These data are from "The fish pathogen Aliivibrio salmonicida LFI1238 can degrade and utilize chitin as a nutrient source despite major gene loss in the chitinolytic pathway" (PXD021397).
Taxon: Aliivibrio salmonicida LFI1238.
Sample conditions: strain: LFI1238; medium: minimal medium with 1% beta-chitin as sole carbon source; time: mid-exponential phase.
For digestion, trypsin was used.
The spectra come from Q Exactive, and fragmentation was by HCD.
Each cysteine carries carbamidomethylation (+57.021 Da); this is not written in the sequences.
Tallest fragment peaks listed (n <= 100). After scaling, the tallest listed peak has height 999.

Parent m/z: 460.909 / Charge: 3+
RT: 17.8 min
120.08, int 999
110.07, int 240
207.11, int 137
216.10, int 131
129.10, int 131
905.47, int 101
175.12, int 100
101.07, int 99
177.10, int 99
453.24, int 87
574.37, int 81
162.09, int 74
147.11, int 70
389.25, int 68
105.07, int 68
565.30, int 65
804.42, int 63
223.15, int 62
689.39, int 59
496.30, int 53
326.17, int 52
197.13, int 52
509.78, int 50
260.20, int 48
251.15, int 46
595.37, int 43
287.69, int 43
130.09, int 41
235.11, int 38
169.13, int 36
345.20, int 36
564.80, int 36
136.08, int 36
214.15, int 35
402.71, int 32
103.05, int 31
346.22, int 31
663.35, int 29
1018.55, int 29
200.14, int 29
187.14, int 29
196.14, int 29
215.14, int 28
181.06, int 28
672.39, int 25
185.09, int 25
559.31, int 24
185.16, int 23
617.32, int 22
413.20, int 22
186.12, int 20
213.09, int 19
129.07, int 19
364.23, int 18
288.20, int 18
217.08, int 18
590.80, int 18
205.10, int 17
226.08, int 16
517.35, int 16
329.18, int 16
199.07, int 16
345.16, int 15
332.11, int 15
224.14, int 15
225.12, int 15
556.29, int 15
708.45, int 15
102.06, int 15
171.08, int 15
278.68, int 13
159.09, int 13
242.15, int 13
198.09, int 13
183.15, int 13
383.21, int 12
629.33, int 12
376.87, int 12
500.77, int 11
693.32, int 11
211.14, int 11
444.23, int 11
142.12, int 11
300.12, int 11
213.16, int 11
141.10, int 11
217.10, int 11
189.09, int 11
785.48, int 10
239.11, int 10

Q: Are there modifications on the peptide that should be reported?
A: No.

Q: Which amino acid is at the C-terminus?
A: R = arginine.

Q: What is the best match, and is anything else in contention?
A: FSQLTDDGKTLR
Probability correct: 0.99

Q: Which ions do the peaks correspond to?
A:
175.12: y1
288.20: y2
389.25: y3
517.35: y4
574.37: y5
287.69: y5 2+
689.39: y6
345.20: y6 2+
804.42: y7
402.71: y7 2+
905.47: y8
453.24: y8 2+
1018.55: y9
509.78: y9 2+
617.32: y11 2+
235.11: b2
186.12: y3-H2O 2+
278.68: y5-H2O 2+
444.23: y8-H2O 2+
500.77: y9-H2O 2+
564.80: y10-H2O 2+
565.30: y10-NH3 2+
217.10: b2-H2O
345.16: b3-H2O
207.11: a2
187.14: int LT-CO
189.09: int TD-CO
197.13: int LT-H2O
198.09: int SQ-H2O
199.07: int TD-H2O
214.15: int QL-CO
215.14: int LT
216.10: int SQ
217.08: int TD
242.15: int QL
329.18: int SQL
332.11: int TDD
101.07: immonium Q
120.08: immonium F
Probably co-isolated: HILPSDIK, charge 2, m/z 461.77; its peaks: y1 147.11, b2 251.15, y2 260.20, b3 364.23, y5 559.31, b6 663.35, y6 672.39, y7 785.48